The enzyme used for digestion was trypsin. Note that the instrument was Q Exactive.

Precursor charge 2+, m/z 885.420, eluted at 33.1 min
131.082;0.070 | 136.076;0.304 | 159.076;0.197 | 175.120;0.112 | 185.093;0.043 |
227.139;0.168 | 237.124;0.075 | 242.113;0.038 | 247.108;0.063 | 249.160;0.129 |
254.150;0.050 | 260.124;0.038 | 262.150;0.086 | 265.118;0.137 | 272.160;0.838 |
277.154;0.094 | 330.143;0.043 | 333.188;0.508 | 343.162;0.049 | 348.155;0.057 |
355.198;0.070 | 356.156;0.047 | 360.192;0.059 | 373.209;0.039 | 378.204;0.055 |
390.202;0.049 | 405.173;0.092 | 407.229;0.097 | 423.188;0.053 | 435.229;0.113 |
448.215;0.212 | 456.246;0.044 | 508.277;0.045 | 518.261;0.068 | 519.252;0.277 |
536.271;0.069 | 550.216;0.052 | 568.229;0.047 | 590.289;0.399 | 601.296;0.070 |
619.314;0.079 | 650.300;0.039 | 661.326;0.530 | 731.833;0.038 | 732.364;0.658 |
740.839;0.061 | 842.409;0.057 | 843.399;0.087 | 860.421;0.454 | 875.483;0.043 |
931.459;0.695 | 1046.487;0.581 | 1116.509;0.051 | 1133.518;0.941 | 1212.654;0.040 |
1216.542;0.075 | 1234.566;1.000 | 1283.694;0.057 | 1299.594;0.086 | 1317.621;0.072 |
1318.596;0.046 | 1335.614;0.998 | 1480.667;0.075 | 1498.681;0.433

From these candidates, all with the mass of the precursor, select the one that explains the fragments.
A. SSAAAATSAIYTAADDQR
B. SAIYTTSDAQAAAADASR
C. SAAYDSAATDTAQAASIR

SAIYTTSDAQAAAADASR, listed as B.

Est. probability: 0.99
Identified fragments: a2 at 131.08, imm(Y) at 136.08, b2 at 159.08, y1 at 175.12, internal YT-28 at 237.12, internal YT-18 at 247.11, internal IY-28 at 249.16, b3-18 at 254.15, y2 at 262.15, internal YT at 265.12, b3 at 272.16, internal IY at 277.15, y3 at 333.19, internal IYT-18 at 360.19, internal IYT at 378.20, y4 at 448.22, a5 at 508.28, b5-18 at 518.26, y5 at 519.25, b5 at 536.27, y6 at 590.29, b6-18 at 619.31, y7 at 661.33, y8 at 732.36, y15-18^2+ at 740.84, y9-18 at 842.41, y9-17 at 843.40, y9 at 860.42, y10 at 931.46, y11 at 1046.49, y12 at 1133.52, y13 at 1234.57, y14-17 at 1318.60, y14 at 1335.61, y15-18 at 1480.67, y15 at 1498.68